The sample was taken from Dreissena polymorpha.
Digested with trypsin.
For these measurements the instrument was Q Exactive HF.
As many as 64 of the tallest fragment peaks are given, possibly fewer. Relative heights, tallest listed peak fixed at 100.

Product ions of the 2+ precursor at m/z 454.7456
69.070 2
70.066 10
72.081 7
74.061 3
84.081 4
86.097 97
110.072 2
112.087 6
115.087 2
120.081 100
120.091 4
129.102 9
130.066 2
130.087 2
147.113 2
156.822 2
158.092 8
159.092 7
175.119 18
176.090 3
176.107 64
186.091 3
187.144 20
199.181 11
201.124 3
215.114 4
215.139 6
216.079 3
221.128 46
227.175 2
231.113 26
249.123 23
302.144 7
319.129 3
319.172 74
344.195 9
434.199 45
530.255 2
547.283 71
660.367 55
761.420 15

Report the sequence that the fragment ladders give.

Precursor record: m/z 454.7456 | charge 2+ | neutral mass 907.477 Da.

From the C-terminus, the y series, with water plus one proton (19.018) as its origin:
y1 175.119: +156.101 = R
y3 319.172: +144.053 = a gap (could be G + S, in either order)
y4 434.199: +115.027 = D
y5 547.283: +113.084 = L/I
y6 660.367: +113.084 = L/I
y7 761.420: +101.053 = T
Last y -> MH+ (whole peptide): 147.06 = F

These steps get as far as FTLLD[144.053]R, leaving the gaps open. Any L could be I.

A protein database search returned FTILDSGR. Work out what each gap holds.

- SG: calculated 144.053, observed 144.053
The whole peptide comes to 907.476 Da, against 907.477 measured.

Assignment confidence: 99%
Peak annotations: 74.061: imm. T, 86.097: imm. L/I, 112.087: imm. R-NH3, 120.081: imm. F, 158.092: y(1)-NH3, 175.119: y(1), 187.144: int. TI-CO, 199.181: int. IL-CO, 215.114: y(2)-NH3, 215.139: int. TI, 221.128: a(2), 227.175: int. IL, 231.113: b(2)-H2O, 249.123: b(2), 302.144: y(3)-NH3, 319.172: y(3), 344.195: b(3)-H2O, 434.199: y(4), 530.255: y(5)-NH3, 547.283: y(5), 660.367: y(6), 761.420: y(7)